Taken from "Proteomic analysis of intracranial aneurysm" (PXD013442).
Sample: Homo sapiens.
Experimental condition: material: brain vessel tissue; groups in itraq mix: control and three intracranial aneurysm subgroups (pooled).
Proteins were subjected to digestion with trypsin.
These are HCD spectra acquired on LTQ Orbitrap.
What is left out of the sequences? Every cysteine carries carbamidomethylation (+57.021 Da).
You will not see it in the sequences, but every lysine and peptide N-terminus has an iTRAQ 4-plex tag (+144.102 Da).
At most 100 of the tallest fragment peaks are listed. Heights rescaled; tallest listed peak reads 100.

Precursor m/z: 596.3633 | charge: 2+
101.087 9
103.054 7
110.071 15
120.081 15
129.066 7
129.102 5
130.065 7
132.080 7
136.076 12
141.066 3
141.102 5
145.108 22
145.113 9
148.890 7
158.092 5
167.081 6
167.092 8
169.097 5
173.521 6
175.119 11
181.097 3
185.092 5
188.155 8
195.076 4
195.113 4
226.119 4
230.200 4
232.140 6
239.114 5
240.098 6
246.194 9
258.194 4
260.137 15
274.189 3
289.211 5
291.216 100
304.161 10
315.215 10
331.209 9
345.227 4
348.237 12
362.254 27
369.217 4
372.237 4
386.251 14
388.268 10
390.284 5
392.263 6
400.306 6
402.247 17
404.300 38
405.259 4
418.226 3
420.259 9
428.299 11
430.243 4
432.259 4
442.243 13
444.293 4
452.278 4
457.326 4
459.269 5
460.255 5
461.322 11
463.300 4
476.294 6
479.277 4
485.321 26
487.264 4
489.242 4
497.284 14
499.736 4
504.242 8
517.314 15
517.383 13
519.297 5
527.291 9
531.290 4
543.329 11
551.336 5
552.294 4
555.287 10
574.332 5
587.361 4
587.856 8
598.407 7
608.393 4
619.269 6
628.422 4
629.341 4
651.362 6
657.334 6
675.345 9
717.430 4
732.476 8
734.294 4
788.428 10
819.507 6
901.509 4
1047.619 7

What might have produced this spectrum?
1) DLSSQLLK (0.99)

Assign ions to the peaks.
- 145.108: intact tag
- 232.140: a1
- 260.137: b1
- 274.189: y1-NH3
- 291.216: y1
- 345.227: a2
- 404.300: y2
- 432.259: a3
- 442.243: b3-H2O
- 460.255: b3
- 517.383: y3
- 587.361: prec-H2O^2
- 587.856: prec-NH3^2
- 628.422: y4-NH3
- 657.334: b5-H2O
- 675.345: b5
- 732.476: y5
- 788.428: b6
- 819.507: y6
- 901.509: b7

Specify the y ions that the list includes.
y1, y2, y3, y5 and y6.

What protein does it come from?
Cytoplasmic dynein 1 heavy chain 1 (DYNC1H1, Q14204), residues 387 to 394.